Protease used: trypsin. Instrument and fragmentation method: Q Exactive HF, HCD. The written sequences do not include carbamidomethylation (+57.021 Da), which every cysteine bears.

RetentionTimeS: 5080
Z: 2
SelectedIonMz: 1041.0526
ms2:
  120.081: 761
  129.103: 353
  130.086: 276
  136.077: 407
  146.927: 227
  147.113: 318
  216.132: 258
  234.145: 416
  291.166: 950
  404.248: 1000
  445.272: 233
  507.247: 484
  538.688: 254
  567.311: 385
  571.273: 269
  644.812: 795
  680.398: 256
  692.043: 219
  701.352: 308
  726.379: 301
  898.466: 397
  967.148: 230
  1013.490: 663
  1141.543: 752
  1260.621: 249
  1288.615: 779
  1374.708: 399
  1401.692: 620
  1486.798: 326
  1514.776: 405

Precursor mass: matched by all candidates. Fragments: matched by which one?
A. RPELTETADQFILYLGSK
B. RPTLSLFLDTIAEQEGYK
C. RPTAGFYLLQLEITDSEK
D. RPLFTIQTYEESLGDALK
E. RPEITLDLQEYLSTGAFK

Answer A: RPELTETADQFILYLGSK. The number of matched b and y ions is 17 for A, 1 for B, 2 for C, 1 for D and 1 for E.

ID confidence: 99%
Annotation: 147.113: y1; 234.145: y2; 291.166: y3; 404.248: y4; 567.311: y5; 680.398: y6; 726.379: b6; 898.466: b8; 1013.490: b9; 507.247: b9(2+); 1141.543: b10; 571.273: b10(2+); 1288.615: b11; 644.812: b11(2+); 1401.692: b12; 701.352: b12(2+); 1514.776: b13; 129.103: y1-18; 130.086: y1-17; 216.132: y2-18; 1260.621: a11; 120.081: imm. F; 136.077: imm. Y